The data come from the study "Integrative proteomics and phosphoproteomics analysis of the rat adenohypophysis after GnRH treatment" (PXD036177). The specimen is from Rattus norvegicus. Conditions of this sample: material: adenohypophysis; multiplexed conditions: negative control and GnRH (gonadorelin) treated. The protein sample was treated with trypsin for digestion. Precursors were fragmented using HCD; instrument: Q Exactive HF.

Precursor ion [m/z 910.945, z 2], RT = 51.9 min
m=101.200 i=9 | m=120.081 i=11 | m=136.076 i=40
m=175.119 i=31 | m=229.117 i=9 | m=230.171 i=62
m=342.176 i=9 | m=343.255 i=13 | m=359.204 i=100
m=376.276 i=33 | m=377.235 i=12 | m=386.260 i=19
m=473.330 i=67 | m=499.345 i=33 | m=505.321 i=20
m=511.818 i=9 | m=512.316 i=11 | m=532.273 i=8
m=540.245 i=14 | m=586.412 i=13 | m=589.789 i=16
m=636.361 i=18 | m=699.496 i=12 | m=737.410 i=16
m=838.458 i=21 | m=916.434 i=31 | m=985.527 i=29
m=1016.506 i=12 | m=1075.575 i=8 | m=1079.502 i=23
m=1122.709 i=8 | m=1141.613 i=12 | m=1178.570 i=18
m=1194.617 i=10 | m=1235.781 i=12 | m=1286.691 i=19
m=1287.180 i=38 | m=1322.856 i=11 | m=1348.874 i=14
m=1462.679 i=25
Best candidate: (+229.16)-FYAEFESLMDPSR
Probability: 90%
Formula: C80[13C]4H122N17[15N]O25S; Bond coverage: 2 of 12; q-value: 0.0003
Peak annotations: 120.08 -> F immonium, 136.08 -> Y immonium, 175.12 -> y1, 230.17 -> whole tag, 342.18 -> y3-NH3, 359.20 -> y3, 1462.68 -> b10